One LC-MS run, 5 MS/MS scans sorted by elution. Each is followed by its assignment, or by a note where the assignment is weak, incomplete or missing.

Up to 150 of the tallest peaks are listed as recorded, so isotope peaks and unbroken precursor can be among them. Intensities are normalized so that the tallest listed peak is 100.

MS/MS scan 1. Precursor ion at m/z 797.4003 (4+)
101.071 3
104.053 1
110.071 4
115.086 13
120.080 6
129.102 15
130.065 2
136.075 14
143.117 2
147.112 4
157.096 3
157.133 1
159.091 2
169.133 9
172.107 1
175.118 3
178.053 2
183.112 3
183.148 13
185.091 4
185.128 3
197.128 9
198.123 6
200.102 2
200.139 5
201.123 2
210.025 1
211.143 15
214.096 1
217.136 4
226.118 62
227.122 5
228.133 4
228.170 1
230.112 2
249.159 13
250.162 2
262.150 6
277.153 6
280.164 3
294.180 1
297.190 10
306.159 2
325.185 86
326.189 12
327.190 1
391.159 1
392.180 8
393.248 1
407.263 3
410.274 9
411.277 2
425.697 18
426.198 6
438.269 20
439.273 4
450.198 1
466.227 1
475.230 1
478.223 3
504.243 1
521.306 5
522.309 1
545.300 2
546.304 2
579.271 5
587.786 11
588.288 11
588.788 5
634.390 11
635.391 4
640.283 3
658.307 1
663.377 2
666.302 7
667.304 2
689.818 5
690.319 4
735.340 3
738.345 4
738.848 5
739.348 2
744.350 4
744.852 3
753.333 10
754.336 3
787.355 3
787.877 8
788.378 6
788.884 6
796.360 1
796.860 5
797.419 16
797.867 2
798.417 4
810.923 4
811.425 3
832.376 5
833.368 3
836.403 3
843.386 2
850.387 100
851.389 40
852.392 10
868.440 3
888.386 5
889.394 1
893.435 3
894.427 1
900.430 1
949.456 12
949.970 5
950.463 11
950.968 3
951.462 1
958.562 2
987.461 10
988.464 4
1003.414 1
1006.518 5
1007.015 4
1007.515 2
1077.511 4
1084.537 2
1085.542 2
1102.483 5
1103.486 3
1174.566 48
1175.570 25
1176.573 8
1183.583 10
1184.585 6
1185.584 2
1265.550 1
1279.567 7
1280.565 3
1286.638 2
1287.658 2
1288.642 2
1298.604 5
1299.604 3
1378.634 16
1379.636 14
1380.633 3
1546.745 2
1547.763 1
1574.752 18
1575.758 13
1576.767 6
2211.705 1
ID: IYDPNNNRYEVPVPLNIPQVPSSTSESR via the M+1 peak (prob. 0.99)
Species: Equus caballus
Annotated peaks:
| m/z | ion |
|---|---|
| 101.071 | imm(Q) |
| 136.075 | imm(Y) |
| 157.096 | internal-PS-CO |
| 169.133 | internal-VP-CO |
| 175.118 | y_1 |
| 183.148 | internal-PL-CO |
| 185.091 | internal-PS |
| 197.128 | internal-VP |
| 198.123 | internal-PQ-CO |
| 200.139 | internal-LN-CO |
| 211.143 | internal-PL |
| 226.118 | internal-PQ |
| 227.122 | internal-PQ iso1 |
| 228.133 | internal-LN |
| 249.159 | a_2 |
| 250.162 | a_2 iso1 |
| 262.150 | y_2 |
| 277.153 | b_2 |
| 294.180 | internal-PVP |
| 325.185 | internal-PLN |
| 326.189 | internal-PLN iso1 |
| 327.190 | internal-PLN iso2 |
| 392.180 | b_3 |
| 393.248 | internal-VPVP |
| 407.263 | internal-PVPL |
| 425.697 | y_8++ |
| 426.198 | y_8++ iso1 |
| 438.269 | internal-PLNI |
| 439.273 | internal-PLNI iso1 |
| 466.227 | y_9-H2O++ |
| 475.230 | y_9++ |
| 478.223 | y_4 |
| 521.306 | internal-PVPLN |
| 522.309 | internal-PVPLN iso1 |
| 579.271 | y_5 |
| 587.786 | y_11++ |
| 588.288 | y_11++ iso1 |
| 588.788 | y_11++ iso2 |
| 634.390 | internal-PVPLNI |
| 635.391 | internal-PVPLNI iso1 |
| 640.283 | b_10++ |
| 663.377 | internal-PLNIPQ |
| 666.302 | y_6 |
| 667.304 | y_6 iso1 |
| 689.818 | b_11++ |
| 690.319 | b_11++ iso1 |
| 738.345 | b_12++ |
| 738.848 | b_12++ iso1 |
| 739.348 | b_12++ iso2 |
| 753.333 | y_7 |
| 754.336 | y_7 iso1 |
| 787.877 | b_13++ |
| 788.378 | b_13++ iso1 |
| 788.884 | b_13++ iso2 |
| 832.376 | y_8-H2O |
| 833.368 | y_8-NH3 |
| 836.403 | b_14++ |
| 850.387 | y_8 |
| 851.389 | y_8 iso1 |
| 852.392 | y_8 iso2 |
| 949.456 | y_9 |
| 949.970 | b_16++ |
| 950.463 | b_16++ iso1 |
| 950.968 | b_16++ iso2 |
| 951.462 | b_16++ iso3 |
| 987.461 | b_8 |
| 988.464 | b_8 iso1 |
| 1006.518 | b_17++ |
| 1007.015 | b_17++ iso1 |
| 1007.515 | b_17++ iso2 |
| 1077.511 | y_10 |
| 1174.566 | y_11 |
| 1175.570 | y_11 iso1 |
| 1176.573 | y_11 iso2 |
| 1279.567 | b_10 |
| 1280.565 | b_10 iso1 |
| 1287.658 | y_12 |
| 1378.634 | b_11 |
| 1379.636 | b_11 iso1 |
| 1380.633 | b_11 iso2 |
| 1574.752 | b_13 |
| 1575.758 | b_13 iso1 |
| 1576.767 | b_13 iso2 |

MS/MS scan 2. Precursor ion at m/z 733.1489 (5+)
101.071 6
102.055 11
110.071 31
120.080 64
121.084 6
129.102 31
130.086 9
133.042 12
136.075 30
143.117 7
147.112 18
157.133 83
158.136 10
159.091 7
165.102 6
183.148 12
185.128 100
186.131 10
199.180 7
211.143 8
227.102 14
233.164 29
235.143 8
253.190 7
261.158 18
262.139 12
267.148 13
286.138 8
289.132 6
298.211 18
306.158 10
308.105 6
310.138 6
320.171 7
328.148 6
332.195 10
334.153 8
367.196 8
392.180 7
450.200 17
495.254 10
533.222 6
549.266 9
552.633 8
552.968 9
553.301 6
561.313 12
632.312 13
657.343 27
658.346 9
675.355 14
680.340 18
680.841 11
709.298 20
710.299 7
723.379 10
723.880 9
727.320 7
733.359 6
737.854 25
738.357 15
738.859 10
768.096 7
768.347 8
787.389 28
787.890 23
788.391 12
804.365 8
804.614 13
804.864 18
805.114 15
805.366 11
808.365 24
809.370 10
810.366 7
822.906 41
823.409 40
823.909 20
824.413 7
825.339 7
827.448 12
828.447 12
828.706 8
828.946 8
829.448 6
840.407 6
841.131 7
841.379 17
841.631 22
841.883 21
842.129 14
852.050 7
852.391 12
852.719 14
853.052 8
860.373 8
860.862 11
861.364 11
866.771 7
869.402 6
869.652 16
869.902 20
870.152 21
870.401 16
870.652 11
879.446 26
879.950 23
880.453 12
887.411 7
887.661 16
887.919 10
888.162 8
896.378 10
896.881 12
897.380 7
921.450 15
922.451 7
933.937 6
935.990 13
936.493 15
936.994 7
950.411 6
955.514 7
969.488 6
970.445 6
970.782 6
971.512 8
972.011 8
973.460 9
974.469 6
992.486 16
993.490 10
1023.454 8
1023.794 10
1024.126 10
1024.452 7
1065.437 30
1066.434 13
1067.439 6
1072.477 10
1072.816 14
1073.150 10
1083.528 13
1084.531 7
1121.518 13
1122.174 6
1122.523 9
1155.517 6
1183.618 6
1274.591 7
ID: IALFFC(+57.02)ADKANVTEEQMREFHEAIVC(+57.02)VGMDK via the M+3 peak (prob. 0.75) or IALFFC(+57.02)ADKAN(+0.98)VTEEQMREFHEAIVC(+57.02)VGMDK via the M+2 peak (prob. 0.05) or IALFFC(+57.02)ADKANVTEEQ(+0.98)MREFHEAIVC(+57.02)VGMDK via the M+2 peak (prob. 0.05)
The extra dalton could be deamidation or an isotope peak.
Species: Equus caballus
Annotated peaks for the first candidate:
| m/z | ion |
|---|---|
| 101.071 | imm(Q) |
| 102.055 | imm(E) |
| 110.071 | imm(H) |
| 120.080 | imm(F) |
| 121.084 | imm(F) iso1 |
| 129.102 | y_1-H2O |
| 130.086 | y_1-NH3 |
| 133.042 | imm(C(cam)) |
| 147.112 | y_1 |
| 157.133 | a_2 |
| 158.136 | a_2 iso1 |
| 185.128 | b_2 |
| 186.131 | b_2 iso1 |
| 262.139 | y_2 |
| 298.211 | b_3 |
| 332.195 | internal-ALF |
| 450.200 | y_4 |
| 549.266 | y_5 |
| 709.298 | y_6 |
| 710.299 | y_6 iso1 |
| 808.365 | y_7 |
| 809.370 | y_7 iso1 |
| 810.366 | y_7 iso2 |
| 841.379 | y_21+++ |
| 921.450 | y_8 |
| 922.451 | y_8 iso1 |
| 992.486 | y_9 |
| 993.490 | y_9 iso1 |
| 1121.518 | y_10 |
| 1122.523 | y_10 iso1 |

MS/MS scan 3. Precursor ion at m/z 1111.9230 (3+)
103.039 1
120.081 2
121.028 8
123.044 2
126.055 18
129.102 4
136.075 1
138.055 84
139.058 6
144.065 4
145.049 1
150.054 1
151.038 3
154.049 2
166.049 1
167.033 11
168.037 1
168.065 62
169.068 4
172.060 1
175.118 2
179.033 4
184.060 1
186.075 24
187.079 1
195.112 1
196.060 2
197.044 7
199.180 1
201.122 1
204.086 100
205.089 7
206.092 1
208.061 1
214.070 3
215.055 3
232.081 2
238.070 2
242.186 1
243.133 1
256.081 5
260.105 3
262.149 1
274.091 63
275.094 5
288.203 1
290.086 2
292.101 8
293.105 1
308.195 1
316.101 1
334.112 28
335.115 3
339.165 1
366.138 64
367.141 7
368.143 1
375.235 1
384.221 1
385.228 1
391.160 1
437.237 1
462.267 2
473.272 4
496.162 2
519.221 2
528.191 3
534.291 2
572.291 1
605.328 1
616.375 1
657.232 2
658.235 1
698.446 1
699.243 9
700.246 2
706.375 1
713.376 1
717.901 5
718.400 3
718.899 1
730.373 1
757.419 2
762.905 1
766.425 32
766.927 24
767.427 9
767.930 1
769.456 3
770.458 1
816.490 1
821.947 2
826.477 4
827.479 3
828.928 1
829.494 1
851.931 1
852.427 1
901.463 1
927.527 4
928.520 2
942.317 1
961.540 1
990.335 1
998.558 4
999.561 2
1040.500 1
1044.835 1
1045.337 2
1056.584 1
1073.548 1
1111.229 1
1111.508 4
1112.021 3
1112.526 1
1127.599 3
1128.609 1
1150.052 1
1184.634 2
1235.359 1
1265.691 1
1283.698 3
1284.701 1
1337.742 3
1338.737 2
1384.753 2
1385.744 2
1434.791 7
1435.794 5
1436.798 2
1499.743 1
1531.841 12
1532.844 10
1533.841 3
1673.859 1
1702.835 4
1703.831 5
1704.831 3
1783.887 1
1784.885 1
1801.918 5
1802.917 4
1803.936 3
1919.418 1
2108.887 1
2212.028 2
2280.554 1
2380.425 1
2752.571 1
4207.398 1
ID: LKELTLEDLEVTGTMQPPPLEATGPPLSSLR via the M+1 peak (prob. 0.90)
Species: Equus caballus
Annotated peaks:
| m/z | ion |
|---|---|
| 175.118 | y_1 |
| 242.186 | b_2 |
| 288.203 | y_2 |
| 375.235 | y_3 |
| 385.228 | y_7++ |
| 462.267 | y_4 |
| 698.446 | b_6 |
| 717.901 | y_14++ |
| 718.400 | y_14++ iso1 |
| 718.899 | y_14++ iso2 |
| 757.419 | y_15-H2O++ |
| 762.905 | b_14-H2O++ |
| 766.425 | y_15++ |
| 766.927 | y_15++ iso1 |
| 767.427 | y_15++ iso2 |
| 767.930 | y_15++ iso3 |
| 769.456 | y_7 |
| 770.458 | y_7 iso1 |
| 821.947 | y_16-NH3++ |
| 826.477 | y_8 |
| 827.479 | y_8 iso1 |
| 828.928 | b_15-NH3++ |
| 901.463 | b_16++ |
| 927.527 | y_9 |
| 998.558 | y_10 |
| 999.561 | y_10 iso1 |
| 1127.599 | y_11 |
| 1128.609 | y_11 iso1 |
| 1184.634 | b_10 |
| 1265.691 | b_11-H2O |
| 1283.698 | b_11 |
| 1284.701 | b_11 iso1 |
| 1337.742 | y_13 |
| 1338.737 | y_13 iso1 |
| 1384.753 | b_12 |
| 1434.791 | y_14 |
| 1435.794 | y_14 iso1 |
| 1436.798 | y_14 iso2 |
| 1531.841 | y_15 |
| 1532.844 | y_15 iso1 |
| 1533.841 | y_15 iso2 |
| 1673.859 | b_15 |
| 1801.918 | b_16 |
| 1802.917 | b_16 iso1 |

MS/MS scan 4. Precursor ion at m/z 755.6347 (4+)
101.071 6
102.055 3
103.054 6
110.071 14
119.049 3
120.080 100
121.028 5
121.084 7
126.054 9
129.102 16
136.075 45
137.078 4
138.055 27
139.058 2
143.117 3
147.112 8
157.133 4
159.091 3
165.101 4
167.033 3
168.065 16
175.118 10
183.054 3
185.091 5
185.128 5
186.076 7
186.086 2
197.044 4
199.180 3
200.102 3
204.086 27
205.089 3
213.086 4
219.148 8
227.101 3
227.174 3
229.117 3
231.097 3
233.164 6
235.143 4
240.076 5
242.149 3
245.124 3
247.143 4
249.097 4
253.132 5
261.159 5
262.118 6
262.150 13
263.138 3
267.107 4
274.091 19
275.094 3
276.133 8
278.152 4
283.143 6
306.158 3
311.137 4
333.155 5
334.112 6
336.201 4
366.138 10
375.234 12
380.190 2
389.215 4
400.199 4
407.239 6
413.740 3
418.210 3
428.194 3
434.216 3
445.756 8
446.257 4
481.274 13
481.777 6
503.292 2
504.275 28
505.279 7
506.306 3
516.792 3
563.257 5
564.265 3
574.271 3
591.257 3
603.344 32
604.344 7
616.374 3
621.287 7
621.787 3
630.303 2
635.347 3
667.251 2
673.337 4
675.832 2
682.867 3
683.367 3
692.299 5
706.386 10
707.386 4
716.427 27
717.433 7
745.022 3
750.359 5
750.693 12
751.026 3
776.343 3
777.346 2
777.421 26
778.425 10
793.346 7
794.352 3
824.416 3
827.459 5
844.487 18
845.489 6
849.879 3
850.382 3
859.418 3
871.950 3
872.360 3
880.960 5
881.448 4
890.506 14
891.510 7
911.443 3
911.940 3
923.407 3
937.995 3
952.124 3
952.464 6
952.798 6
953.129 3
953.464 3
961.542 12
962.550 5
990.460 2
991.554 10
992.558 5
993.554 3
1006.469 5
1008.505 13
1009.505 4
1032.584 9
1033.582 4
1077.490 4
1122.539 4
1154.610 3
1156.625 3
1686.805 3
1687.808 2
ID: VVHAVEAALAAFNAQNN(+0.98)GSYFQLVEISR (prob. 0.65) or VVHAVEAALAAFNAQN(+0.98)NGSYFQLVEISR (prob. 0.15) or none of these (prob. 0.20)
Annotated peaks for the first candidate:
| m/z | ion |
|---|---|
| 101.071 | imm(Q) |
| 102.055 | imm(E) |
| 110.071 | imm(H) |
| 120.080 | imm(F) |
| 121.084 | imm(F) iso1 |
| 136.075 | imm(Y) |
| 137.078 | imm(Y) iso1 |
| 157.133 | internal-AL-CO |
| 175.118 | y_1 |
| 185.128 | internal-AL |
| 186.086 | internal-NA |
| 200.102 | internal-AQ |
| 229.117 | internal-VE |
| 242.149 | internal-QL |
| 245.124 | y_2-NH3 |
| 262.118 | internal-FN |
| 262.150 | y_2 |
| 276.133 | internal-FQ |
| 283.143 | internal-YF-CO |
| 311.137 | internal-YF |
| 333.155 | internal-AFN |
| 336.201 | b_3 |
| 375.234 | y_3 |
| 389.215 | b_8++ |
| 407.239 | b_4 |
| 413.740 | y_7-H2O++ |
| 445.756 | b_9++ |
| 446.257 | b_9++ iso1 |
| 481.274 | b_10++ |
| 481.777 | b_10++ iso1 |
| 504.275 | y_4 |
| 505.279 | y_4 iso1 |
| 506.306 | b_5 |
| 516.792 | b_11++ |
| 603.344 | y_5 |
| 604.344 | y_5 iso1 |
| 635.347 | b_6 |
| 682.867 | b_14++ |
| 683.367 | b_14++ iso1 |
| 706.386 | b_7 |
| 707.386 | b_7 iso1 |
| 716.427 | y_6 |
| 717.433 | y_6 iso1 |
| 777.421 | b_8 |
| 778.425 | b_8 iso1 |
| 827.459 | y_7-NH3 |
| 844.487 | y_7 |
| 845.489 | y_7 iso1 |
| 890.506 | b_9 |
| 891.510 | b_9 iso1 |
| 961.542 | b_10 |
| 962.550 | b_10 iso1 |
| 991.554 | y_8 |
| 992.558 | y_8 iso1 |
| 993.554 | y_8 iso2 |
| 1006.469 | b_20-NH3++ |
| 1032.584 | b_11 |
| 1033.582 | b_11 iso1 |
| 1154.610 | y_9 |

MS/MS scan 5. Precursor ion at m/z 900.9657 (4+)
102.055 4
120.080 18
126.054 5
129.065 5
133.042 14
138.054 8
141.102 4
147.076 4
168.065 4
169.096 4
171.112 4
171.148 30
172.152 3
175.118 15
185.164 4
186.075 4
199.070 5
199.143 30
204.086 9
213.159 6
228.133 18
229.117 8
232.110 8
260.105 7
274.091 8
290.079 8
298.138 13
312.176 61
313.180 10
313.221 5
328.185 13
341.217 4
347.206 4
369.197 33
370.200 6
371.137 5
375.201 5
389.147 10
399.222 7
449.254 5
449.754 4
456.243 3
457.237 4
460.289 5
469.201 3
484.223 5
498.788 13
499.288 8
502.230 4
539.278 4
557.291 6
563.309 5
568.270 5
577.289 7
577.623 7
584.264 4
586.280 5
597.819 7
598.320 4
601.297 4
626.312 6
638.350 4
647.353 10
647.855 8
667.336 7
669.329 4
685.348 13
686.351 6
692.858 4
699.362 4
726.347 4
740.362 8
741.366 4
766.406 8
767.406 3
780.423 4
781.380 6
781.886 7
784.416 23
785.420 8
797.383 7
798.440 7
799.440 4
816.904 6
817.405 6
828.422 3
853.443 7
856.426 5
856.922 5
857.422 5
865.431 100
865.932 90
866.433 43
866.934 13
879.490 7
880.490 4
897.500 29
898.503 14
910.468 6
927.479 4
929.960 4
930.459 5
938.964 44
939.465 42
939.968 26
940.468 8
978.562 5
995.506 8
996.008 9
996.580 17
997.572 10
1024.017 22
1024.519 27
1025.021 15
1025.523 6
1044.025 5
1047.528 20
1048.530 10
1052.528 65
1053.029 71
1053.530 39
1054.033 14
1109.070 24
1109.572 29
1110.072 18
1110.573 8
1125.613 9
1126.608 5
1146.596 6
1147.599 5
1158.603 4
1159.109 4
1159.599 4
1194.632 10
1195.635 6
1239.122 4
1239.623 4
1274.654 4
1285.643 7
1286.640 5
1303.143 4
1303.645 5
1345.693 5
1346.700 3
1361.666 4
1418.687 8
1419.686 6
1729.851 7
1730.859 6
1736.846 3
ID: VVEAGTQVLVEC(+57.02)VLGGLFPASEAQVHLALEDH(+57.02)R (prob. 0.55) or VVEAGTQVLVEC(+57.02)VLGGLFPASEAQVHLALED(+57.02)HR (prob. 0.10) or VVEAGTQVLVEC(+57.02)VLGGLFPASEAQVH(+57.02)LALEDHR (prob. 0.05) or none of these (prob. 0.30)
Positional isomers that this scan does not fully resolve.
Annotated peaks for the first candidate:
| m/z | ion |
|---|---|
| 102.055 | imm(E) |
| 120.080 | imm(F) |
| 129.065 | internal-AG |
| 133.042 | imm(C(cam)) |
| 141.102 | internal-PA-CO |
| 169.096 | internal-PA |
| 171.112 | internal-LG |
| 171.148 | a_2 |
| 172.152 | a_2 iso1 |
| 175.118 | y_1 |
| 185.164 | internal-VL-CO |
| 199.143 | b_2 |
| 213.159 | internal-VL |
| 228.133 | internal-QV |
| 229.117 | internal-VE |
| 232.110 | internal-C(+57.02)V-CO |
| 260.105 | internal-C(+57.02)V |
| 290.079 | internal-EC(+57.02) |
| 328.185 | b_3 |
| 341.217 | internal-QVL |
| 369.197 | y_2 |
| 370.200 | y_2 iso1 |
| 371.137 | internal-VEC(+57.02)-H2O |
| 375.201 | internal-GGLF |
| 389.147 | internal-VEC(+57.02) |
| 399.222 | b_4 |
| 456.243 | b_5 |
| 484.223 | y_3 |
| 502.230 | internal-LVEC(+57.02) |
| 539.278 | b_6-H2O |
| 557.291 | b_6 |
| 577.289 | y_15+++ |
| 577.623 | y_15+++ iso1 |
| 584.264 | internal-PASEAQ |
| 626.312 | y_16+++ |
| 667.336 | b_7-H2O |
| 685.348 | b_7 |
| 686.351 | b_7 iso1 |
| 726.347 | y_5 |
| 766.406 | b_8-H2O |
| 767.406 | b_8-H2O iso1 |
| 781.380 | y_13++ |
| 781.886 | y_13++ iso1 |
| 784.416 | b_8 |
| 785.420 | b_8 iso1 |
| 797.383 | y_6 |
| 816.904 | y_14++ |
| 817.405 | y_14++ iso1 |
| 856.426 | y_15-H2O++ |
| 856.922 | y_15-H2O++ iso1 |
| 857.422 | y_15-H2O++ iso2 |
| 865.431 | y_15++ |
| 865.932 | y_15++ iso1 |
| 866.433 | y_15++ iso2 |
| 866.934 | y_15++ iso3 |
| 879.490 | b_9-H2O |
| 880.490 | b_9-H2O iso1 |
| 897.500 | b_9 |
| 898.503 | b_9 iso1 |
| 910.468 | y_7 |
| 929.960 | y_16-H2O++ |
| 930.459 | y_16-H2O++ iso1 |
| 938.964 | y_16++ |
| 939.465 | y_16++ iso1 |
| 939.968 | y_16++ iso2 |
| 940.468 | y_16++ iso3 |
| 978.562 | b_10-H2O |
| 995.506 | y_17++ |
| 996.008 | y_17++ iso1 |
| 1024.017 | y_18++ |
| 1024.519 | y_18++ iso1 |
| 1025.021 | y_18++ iso2 |
| 1025.523 | y_18++ iso3 |
| 1047.528 | y_8 |
| 1048.530 | y_8 iso1 |
| 1052.528 | y_19++ |
| 1053.029 | y_19++ iso1 |
| 1053.530 | y_19++ iso2 |
| 1054.033 | y_19++ iso3 |
| 1109.070 | y_20++ |
| 1109.572 | y_20++ iso1 |
| 1110.072 | y_20++ iso2 |
| 1110.573 | y_20++ iso3 |
| 1125.613 | b_11 |
| 1126.608 | b_11 iso1 |
| 1146.596 | y_9 |
| 1147.599 | y_9 iso1 |
| 1158.603 | y_21++ |
| 1159.109 | y_21++ iso1 |
| 1274.654 | y_10 |
| 1285.643 | b_12 |
| 1286.640 | b_12 iso1 |
| 1303.143 | y_23++ |
| 1303.645 | y_23++ iso1 |
| 1345.693 | y_11 |
| 1346.700 | y_11 iso1 |
| 1729.851 | y_15 |
| 1730.859 | y_15 iso1 |

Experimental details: Sample origin: Equus caballus. 50 µg of each product digested by modified FASP (3K MWCO filter, DTT reduction, iodoacetamide alkylation) with trypsin or GluC for 16 h, C18 ZipTip desalting; LC-MS/MS on Q Exactive. Conditions of this sample: material: pregnant mare serum gonadotropin product; product: company A. For digestion, trypsin was used. Spectra from Q Exactive.